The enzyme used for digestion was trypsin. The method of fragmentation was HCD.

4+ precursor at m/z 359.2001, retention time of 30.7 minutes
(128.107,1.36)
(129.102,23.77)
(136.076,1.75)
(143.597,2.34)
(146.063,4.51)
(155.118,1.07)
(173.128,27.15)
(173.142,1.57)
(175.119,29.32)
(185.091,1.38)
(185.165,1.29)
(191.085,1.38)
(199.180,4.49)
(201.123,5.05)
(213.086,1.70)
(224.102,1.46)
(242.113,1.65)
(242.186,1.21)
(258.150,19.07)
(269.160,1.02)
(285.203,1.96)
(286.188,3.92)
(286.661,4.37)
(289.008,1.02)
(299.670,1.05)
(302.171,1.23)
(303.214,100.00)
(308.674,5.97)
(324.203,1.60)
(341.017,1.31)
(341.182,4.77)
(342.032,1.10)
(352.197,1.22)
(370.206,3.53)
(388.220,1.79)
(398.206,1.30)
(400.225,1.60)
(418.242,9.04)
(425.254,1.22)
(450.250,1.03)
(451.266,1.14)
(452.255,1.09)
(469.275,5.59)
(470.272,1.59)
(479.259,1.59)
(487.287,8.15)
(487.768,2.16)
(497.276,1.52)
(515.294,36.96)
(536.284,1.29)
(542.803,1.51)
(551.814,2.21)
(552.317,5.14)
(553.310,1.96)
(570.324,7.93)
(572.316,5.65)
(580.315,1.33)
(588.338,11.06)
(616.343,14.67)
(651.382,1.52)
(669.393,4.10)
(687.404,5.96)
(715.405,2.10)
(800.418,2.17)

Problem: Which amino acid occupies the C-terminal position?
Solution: Arginine (R).

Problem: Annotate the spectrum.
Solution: 175.119 = y(1) +R, 303.214 = y(2) +K, 418.242 = y(3) +D, 515.294 = y(4) +P, 258.150 = y(4)++, 616.343 = y(5) +T, 308.674 = y(5)++, 715.405 = y(6) +V, 487.768 = y(9)++ +GTT, 551.814 = y(10)++ +K, 285.203 = y(2)-H2O, 286.188 = y(2)-NH3, 143.597 = y(2)-NH3++, 299.670 = y(5)-H2O++, 450.250 = y(8)-H2O++, 542.803 = y(10)-H2O++, 191.085 = a(2), 173.128 = internal SL-CO, 185.091 = internal PD-CO, 201.123 = internal SL, 213.086 = internal PD, 242.186 = internal LK, 302.171 = internal TTV, 341.182 = internal PDK, 388.220 = internal KGTT

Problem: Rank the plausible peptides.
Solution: MSLKGTTVTPDKR
Match confidence: 99%
Other candidates: none

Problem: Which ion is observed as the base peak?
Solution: What appears at m/z 303.214 is y(2), namely the last 2 residues (KR), charge 1+.

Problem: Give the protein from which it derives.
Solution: Proteasomal ubiquitin receptor ADRM1 (ADRM1, Q16186), residues 31 to 43.